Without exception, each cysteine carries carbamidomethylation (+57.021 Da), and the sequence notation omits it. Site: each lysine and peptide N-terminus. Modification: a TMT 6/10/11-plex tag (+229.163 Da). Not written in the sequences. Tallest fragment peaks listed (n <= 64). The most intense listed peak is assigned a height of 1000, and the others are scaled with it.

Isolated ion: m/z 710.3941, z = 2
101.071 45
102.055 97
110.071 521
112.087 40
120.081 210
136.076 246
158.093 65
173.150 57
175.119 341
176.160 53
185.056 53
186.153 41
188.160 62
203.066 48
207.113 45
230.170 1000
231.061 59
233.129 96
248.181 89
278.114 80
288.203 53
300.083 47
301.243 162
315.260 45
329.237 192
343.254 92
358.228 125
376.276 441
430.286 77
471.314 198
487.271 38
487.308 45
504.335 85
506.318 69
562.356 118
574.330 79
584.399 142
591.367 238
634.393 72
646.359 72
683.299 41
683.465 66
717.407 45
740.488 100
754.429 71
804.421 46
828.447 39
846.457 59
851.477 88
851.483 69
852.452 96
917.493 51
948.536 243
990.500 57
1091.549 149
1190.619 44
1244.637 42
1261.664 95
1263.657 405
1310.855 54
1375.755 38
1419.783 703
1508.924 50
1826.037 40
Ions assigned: {"y1 +R": 175.119, "y2 +I": 288.203, "y6": 574.330, "y8 +TE": 804.421, "y9 +W": 990.500, "y10 +T": 1091.549, "b1 +V": 329.237, "b2 +T": 430.286, "b4 +WT": 717.407, "b5 +E": 846.457, "b6 +A": 917.493, "y1-NH3": 158.093, "b5-H2O": 828.447, "a1": 301.243, "precursor": 1419.783, "immonium E": 102.055, "immonium R-NH3": 112.087, "tag ion": 230.170}
Potential peptides:
- VTWTEAAGSIR [near certain]
Modifications: only the fixed ones
Elemental formula: C60[13C]4H103N16[15N]O19
Calculated mass: 1418.7721 Da
Mass error: +1.1 ppm
Matched intensity: 39%
Backbone bonds with an ion: 8 of 10
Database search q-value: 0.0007
Organism: Homo sapiens

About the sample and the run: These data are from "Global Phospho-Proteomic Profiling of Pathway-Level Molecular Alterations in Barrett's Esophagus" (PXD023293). Taxonomy: Homo sapiens. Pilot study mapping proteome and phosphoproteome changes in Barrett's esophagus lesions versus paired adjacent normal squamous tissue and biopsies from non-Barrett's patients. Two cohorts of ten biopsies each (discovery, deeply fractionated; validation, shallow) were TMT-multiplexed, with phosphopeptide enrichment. Biopsies lysed in 8 M urea, homogenized, reduced/alkylated, trypsin digested, TMT-11plex labelled and pooled; offline reverse-phase fractionation (discovery cohort); TiO2 phosphopeptide enrichment; Easy nLC 1200 nanoflow LC on Q Exactive HF-X, HCD; MaxQuant search. Recorded for this sample: material: esophageal biopsy; multiplexed: Barrett's esophagus, paired adjacent normal and non-Barrett's control biopsies. enzyme=trypsin. Which instrument? Q Exactive HF-X. Peaks come from MaxQuant's processed lists, in which most multiply charged fragments are given as 1+.